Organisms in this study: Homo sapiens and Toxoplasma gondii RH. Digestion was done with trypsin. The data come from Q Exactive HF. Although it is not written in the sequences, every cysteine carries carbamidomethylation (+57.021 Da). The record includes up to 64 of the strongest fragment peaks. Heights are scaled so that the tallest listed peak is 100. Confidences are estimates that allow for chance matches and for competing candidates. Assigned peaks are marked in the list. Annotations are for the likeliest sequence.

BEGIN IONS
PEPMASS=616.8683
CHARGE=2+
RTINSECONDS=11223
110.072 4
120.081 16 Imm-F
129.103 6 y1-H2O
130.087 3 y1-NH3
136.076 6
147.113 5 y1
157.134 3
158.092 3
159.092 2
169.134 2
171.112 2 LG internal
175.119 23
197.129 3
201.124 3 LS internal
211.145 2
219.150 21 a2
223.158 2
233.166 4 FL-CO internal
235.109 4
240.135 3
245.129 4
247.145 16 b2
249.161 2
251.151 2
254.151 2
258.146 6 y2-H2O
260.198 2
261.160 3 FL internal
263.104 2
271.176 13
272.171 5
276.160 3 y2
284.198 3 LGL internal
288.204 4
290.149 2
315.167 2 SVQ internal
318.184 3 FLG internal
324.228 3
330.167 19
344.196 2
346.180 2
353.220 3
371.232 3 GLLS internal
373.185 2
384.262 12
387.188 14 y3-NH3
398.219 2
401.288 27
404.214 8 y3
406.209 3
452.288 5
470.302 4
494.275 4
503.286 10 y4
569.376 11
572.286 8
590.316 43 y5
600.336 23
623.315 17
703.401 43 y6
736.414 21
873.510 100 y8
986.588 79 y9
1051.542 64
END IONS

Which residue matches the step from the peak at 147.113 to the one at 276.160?
Observed 129.047, residue mass 129.043, matched to glutamate (E).

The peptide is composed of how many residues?
11 residues long.

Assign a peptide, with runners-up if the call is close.
1) VFLGLLSVQEK (almost certain, 99%)